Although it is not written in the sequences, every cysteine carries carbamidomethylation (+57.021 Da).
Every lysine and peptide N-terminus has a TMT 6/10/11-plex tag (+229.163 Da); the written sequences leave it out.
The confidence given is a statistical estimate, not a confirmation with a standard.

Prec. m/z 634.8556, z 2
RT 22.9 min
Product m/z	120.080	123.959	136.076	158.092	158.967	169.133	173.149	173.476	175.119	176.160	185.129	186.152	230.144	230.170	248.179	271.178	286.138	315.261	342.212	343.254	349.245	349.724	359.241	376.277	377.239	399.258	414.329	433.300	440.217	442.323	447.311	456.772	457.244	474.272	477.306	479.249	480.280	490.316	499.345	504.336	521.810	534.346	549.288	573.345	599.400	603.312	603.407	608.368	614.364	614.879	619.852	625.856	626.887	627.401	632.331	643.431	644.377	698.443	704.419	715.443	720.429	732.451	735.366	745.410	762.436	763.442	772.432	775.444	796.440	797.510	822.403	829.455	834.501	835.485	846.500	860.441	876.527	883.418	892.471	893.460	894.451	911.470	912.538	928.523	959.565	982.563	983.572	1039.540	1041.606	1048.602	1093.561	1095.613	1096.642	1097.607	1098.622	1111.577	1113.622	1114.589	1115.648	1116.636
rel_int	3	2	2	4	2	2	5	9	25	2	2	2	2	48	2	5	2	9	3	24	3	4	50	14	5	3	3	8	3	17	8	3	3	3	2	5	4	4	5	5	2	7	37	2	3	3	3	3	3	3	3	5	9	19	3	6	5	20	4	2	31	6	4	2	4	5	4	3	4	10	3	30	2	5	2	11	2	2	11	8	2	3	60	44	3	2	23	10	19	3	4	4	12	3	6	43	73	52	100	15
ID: FGDWSAK
How sure: 90%
Chemical formula: C54[13C]8H91N11[15N]2O15
Error: -0.0 ppm
Backbone bonds with an ion: 5 of 6
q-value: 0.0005
Source protein: Obg-like ATPase 1 (CHLRE_02g104900v5, A8I495)
Residues: 200-206
Taxon: Chlamydomonas reinhardtii
Observed mass: 1267.697 Da
Fragment assignments:
tag ion 230.170
b3 549.288
y4 720.429
y1 376.277
y6 892.471
y2 447.311
y3 534.346
b1 377.239
precursor-H2O^2+ 625.856
b4 735.366
a1 349.245
b5 822.403
immonium F 120.080

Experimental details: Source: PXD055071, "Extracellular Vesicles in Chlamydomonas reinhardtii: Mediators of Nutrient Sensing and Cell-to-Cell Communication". Species sampled: Chlamydomonas reinhardtii. Sample details: material: extracellular vesicles from culture medium. Digested with trypsin. Recorded with HCD fragmentation (instrument: Orbitrap Fusion).